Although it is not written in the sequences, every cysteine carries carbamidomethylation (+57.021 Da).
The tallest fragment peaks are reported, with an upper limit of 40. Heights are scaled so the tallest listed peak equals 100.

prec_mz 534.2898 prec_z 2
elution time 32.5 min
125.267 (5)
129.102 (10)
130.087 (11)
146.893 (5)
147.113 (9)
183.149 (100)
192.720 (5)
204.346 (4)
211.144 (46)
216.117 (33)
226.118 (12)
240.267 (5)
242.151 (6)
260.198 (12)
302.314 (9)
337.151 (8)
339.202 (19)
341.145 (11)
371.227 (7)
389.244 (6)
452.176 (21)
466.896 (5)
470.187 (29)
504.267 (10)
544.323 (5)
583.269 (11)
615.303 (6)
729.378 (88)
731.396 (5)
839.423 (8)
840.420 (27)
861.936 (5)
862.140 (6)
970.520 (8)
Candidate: PLQPQDELK (secure)
Calculated mass: 1066.5659 Da
Precursor error: -0.8 ppm
Bond coverage: 7 of 8
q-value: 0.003
From protein: Protein-glutamine gamma-glutamyltransferase 4 (Tgm4, Q8BZH1)
Location: 50-58
Species: Mus musculus
Order taken from the database: P4-Q5
Peaks accounted for:
125.267 (5) = none
129.102 (10) = y1-18
130.087 (11) = y1-17
146.893 (5) = none
147.113 (9) = y1
183.149 (100) = a2
192.720 (5) = none
204.346 (4) = none
211.144 (46) = b2
216.117 (33) = none
226.118 (12) = internal QP
240.267 (5) = none
242.151 (6) = internal LQ
260.198 (12) = y2
302.314 (9) = none
337.151 (8) = none
339.202 (19) = b3
341.145 (11) = internal PQD
371.227 (7) = y3-18
389.244 (6) = y3
452.176 (21) = none
466.896 (5) = none
470.187 (29) = internal PQDE
504.267 (10) = y4
544.323 (5) = none
583.269 (11) = internal PQDEL
615.303 (6) = y5-17
729.378 (88) = y6
731.396 (5) = none
839.423 (8) = y7-18
840.420 (27) = none
861.936 (5) = none
862.140 (6) = none
970.520 (8) = y8

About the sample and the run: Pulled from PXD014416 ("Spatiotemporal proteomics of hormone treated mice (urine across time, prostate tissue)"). Organism(s): Mus musculus. The sample: material: prostate; treatment: untreated; time: 8 weeks. Enzymatic digestion was performed using trypsin. Fragmentation was carried out by HCD, with Q Exactive as the instrument.